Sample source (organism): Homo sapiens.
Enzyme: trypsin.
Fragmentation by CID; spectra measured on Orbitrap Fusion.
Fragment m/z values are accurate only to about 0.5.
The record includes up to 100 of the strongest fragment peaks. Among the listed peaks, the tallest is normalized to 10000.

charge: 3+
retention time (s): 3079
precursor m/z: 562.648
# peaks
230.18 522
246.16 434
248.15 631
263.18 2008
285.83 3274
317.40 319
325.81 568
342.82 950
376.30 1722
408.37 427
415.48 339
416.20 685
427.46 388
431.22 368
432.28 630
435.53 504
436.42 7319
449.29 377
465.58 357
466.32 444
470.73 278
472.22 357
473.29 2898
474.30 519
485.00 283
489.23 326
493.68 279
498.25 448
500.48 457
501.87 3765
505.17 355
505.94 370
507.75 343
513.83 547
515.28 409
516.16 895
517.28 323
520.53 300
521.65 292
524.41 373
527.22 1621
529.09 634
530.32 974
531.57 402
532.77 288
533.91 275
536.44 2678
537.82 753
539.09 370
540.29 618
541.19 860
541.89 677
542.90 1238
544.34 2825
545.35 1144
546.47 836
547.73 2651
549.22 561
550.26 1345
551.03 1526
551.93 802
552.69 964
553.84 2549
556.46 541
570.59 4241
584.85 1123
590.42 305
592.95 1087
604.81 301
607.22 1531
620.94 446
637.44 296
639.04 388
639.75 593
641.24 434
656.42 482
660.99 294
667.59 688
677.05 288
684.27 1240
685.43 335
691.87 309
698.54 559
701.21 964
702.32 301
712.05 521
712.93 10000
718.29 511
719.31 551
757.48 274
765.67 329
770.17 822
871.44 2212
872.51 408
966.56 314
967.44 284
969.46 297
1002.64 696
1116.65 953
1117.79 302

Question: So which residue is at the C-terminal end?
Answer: Residue: lysine (K).

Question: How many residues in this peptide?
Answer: The peptide is 10 residues long.

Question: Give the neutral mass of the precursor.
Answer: A neutral mass of 1684.922 Da follows from (m/z − 1.00728) × 3.

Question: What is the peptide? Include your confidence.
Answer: [+229.1629]-DDIQK[+42.0106]MNPPK[+229.1629]
Chance of being right: 99%

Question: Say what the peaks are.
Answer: 285.83 y3^2+; 342.82 y4^2+; 376.30 y1; 436.42 b5^2+; 473.29 y2; 474.30 y2 M+1; 501.87 b6^2+; 550.26 b7-NH3^2+ or b7-H2O^2+; 570.59 y3; 607.22 b8^2+; 684.27 y4 or b4-NH3; 701.21 b4; 702.32 b4 M+1; 871.44 b5; 872.51 b5 M+1; 1116.65 b7; 1117.79 b7 M+1

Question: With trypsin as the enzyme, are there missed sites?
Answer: Zero.

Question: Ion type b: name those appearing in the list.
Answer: b4, b5, b6, b7 and b8.

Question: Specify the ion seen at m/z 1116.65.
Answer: The peak at m/z 1116.65 is the ion b7, which here means the first 7 residues (DDIQKMN), charge 1+.